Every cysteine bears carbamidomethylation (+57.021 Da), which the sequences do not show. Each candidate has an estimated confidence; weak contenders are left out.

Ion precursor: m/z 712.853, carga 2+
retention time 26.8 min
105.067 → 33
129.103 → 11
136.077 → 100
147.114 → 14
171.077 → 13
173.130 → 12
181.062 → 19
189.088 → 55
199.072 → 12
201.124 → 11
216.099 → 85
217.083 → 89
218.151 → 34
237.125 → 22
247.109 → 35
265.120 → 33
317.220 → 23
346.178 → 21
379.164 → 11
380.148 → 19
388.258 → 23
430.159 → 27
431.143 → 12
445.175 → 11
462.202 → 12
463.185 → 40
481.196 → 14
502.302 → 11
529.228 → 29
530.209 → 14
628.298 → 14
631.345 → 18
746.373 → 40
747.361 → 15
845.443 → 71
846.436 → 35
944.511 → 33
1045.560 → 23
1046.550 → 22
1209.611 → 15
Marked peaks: 129.103: y1-18, 136.077: Imm-Y, 147.114: y1, 189.088: a2, 199.072: b2-18, 201.124: y2-17, 217.083: b2, 218.151: y2, 237.125: int(YT-28), 247.109: int(YT-18), 265.120: int(YT), 317.220: y3, 380.148: b3, 388.258: y4, 430.159: int(DENA), 463.185: b4-18, 481.196: b4, 502.302: y5, 631.345: y6, 746.373: y7, 845.443: y8, 944.511: y9, 1045.560: y10
Rank 1: SQ(deam)YTVVDENAVAK [confident]
Formula: C61H97N15O24; Share of listed intensity explained: 67%; Cleavages seen: 11 of 12; Observed mass: 1423.691 Da

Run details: Biological source: Homo sapiens. Recorded for this sample: clinical group: histologically normal; time: adult; material: liver; extract: basic reversed-phase peptide fractionation; method: basic reversed-phase fractionation, LTQ Orbitrap Velos; fraction: 04. Precursor fragmentation: HCD.